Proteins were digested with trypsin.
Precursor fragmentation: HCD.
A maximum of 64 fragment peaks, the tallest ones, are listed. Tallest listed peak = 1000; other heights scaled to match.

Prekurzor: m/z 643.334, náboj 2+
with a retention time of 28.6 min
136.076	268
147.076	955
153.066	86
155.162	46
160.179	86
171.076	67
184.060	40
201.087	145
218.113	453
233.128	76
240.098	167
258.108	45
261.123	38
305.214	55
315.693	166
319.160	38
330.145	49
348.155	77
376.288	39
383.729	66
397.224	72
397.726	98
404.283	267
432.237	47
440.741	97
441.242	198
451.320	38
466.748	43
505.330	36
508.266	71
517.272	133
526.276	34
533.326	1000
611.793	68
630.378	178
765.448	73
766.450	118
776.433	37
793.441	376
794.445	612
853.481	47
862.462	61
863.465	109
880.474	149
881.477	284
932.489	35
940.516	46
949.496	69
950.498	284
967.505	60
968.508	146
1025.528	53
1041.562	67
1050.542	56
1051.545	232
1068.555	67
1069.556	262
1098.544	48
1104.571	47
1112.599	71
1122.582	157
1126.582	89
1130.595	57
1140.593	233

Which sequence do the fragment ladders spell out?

Neutral precursor mass: 1284.653 Da, from m/z 643.334 at charge 2+.

y series read C-terminus first; origin at water plus a proton (19.018):
y1 147.076: +128.058 = Q
y2 218.113: +71.037 = A
y3 319.160: +101.047 = T
Remaining mass between the last y ion and MH+: 966.50 = a gap of unknown composition

Reading from the N-terminal end, the b series starts at a proton (1.007):
b1 404.283: +403.276 = V with the terminal +304.21
b2 533.326: +129.043 = E
b3 630.378: +97.052 = P
b4 793.441: +163.063 = Y
b5 880.474: +87.033 = S
b6 967.505: +87.031 = S
b7 1068.555: +101.050 = T
MH+ less water exceeds the last b ion by 199.10, corresponding to a gap consistent with A + Q

For the matched peptide, (tmtpro)-VEPYSSTAQ, the calculated mass is 1284.652 Da.

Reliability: 99%
Peak assignments: 147.076 y1+, 218.113 y2+, 319.160 y3+, 404.283 b1+, 533.326 b2+, 630.378 b3+, 793.441 b4+, 880.474 b5+, 967.505 b6+, 1068.555 b7+, 201.087 y2-NH3+, 862.462 b5-H2O+, 949.496 b6-H2O+, 1050.542 b7-H2O+, 376.288 a1+, 505.330 a2+, 765.448 a4+, 233.128 int(PY-CO), 261.123 int(PY), 330.145 int(PYS-H2O), 348.155 int(PYS), 136.076 immonium Y, 305.214 intact tag